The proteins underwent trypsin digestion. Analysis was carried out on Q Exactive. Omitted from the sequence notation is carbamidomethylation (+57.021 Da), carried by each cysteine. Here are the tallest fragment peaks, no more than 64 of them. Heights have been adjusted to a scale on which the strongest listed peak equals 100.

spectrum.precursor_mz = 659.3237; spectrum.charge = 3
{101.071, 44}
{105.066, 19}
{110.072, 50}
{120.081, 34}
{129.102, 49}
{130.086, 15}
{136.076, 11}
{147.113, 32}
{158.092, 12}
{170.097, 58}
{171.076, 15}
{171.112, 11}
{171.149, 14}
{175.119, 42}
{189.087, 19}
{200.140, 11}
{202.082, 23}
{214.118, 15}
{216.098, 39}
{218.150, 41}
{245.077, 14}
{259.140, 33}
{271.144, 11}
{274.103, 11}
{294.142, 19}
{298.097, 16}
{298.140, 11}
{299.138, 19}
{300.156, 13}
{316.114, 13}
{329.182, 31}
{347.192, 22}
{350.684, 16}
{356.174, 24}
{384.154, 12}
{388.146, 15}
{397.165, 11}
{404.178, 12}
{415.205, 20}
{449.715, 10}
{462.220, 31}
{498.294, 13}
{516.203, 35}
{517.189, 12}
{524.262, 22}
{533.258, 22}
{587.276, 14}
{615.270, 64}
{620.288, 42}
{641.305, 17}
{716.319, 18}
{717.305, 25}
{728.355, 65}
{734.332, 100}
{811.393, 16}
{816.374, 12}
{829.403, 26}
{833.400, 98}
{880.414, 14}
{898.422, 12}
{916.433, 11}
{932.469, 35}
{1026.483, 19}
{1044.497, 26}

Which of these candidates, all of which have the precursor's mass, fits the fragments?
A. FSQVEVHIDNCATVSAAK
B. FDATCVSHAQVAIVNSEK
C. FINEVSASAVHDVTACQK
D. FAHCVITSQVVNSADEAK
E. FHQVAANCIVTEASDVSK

The answer is D.

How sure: firm, 99%
Fragment ions: 147.11 is y1, 218.15 is y2, 347.19 is y3, 462.22 is y4, 533.26 is y5, 620.29 is y6, 734.33 is y7, 833.40 is y8, 932.47 is y9, 356.17 is b3, 516.20 is b4, 615.27 is b5, 728.36 is b6, 829.40 is b7, 415.21 is b7^2+, 916.43 is b8, 1044.50 is b9, 129.10 is y1-H2O, 130.09 is y1-NH3, 200.14 is y2-H2O, 329.18 is y3-H2O, 716.32 is y7-H2O, 717.31 is y7-NH3, 816.37 is y8-NH3, 811.39 is b7-H2O, 898.42 is b8-H2O, 449.72 is b8-H2O^2+, 1026.48 is b9-H2O, 587.28 is a5, 171.08 is internal TS-H2O, 189.09 is internal TS, 202.08 is internal NS, 214.12 is internal VN, 216.10 is internal SQ, 245.08 is internal DE, 274.10 is internal SAD, 298.10 is internal HC, 316.11 is internal ADE, 388.15 is internal NSAD, 397.17 is internal HCV, 101.07 is Imm-Q, 110.07 is Imm-H, 120.08 is Imm-F